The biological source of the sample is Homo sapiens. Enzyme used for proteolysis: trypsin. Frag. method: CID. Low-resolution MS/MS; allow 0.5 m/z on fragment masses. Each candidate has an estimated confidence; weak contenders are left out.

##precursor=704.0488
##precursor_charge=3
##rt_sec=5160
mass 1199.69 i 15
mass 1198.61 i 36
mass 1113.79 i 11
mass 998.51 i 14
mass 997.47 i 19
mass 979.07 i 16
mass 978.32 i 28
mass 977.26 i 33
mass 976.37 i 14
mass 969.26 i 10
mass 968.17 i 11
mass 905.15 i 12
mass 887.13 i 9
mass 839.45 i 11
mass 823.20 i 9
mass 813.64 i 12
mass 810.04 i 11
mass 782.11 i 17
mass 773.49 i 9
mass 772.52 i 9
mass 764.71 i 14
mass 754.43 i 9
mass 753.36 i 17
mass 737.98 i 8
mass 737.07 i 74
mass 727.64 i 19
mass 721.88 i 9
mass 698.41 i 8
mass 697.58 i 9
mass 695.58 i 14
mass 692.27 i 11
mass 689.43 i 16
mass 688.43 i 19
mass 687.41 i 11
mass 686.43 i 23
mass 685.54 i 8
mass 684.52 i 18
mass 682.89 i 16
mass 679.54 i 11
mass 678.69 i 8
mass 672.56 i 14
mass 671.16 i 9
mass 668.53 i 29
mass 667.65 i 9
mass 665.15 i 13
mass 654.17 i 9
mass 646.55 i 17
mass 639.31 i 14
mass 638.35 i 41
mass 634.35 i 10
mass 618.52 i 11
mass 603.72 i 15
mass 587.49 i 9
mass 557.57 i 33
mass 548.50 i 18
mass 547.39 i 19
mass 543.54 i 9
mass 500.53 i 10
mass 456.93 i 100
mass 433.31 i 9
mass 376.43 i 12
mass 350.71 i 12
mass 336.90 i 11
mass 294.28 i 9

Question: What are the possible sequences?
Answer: (+229.16)-K(+229.16)IPDSNPFDATAGYR - 99%

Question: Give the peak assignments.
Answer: {"638.35": "y6", "753.36": "y7", "997.47": "y9", "1198.61": "y11", "587.49": "b1", "294.28": "b1^2+", "456.93": "b4^2+", "500.53": "b5^2+", "1113.79": "b6", "557.57": "b6^2+", "679.54": "b8^2+", "737.07": "b9^2+", "772.52": "b10^2+", "823.20": "b11^2+", "887.13": "b13^2+", "672.56": "a2", "639.31": "y6 isotope", "754.43": "y7 isotope", "998.51": "y9 isotope", "1199.69": "y11 isotope"}

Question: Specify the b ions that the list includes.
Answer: b1, b4, b5, b6, b8, b9, b10, b11 and b13.

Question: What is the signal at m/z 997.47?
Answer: It is y9 at m/z 997.47: the last 9 residues (PFDATAGYR), charge 1+.

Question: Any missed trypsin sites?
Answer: After K1; 1 in total.

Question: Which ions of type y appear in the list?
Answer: y6, y7, y9 and y11.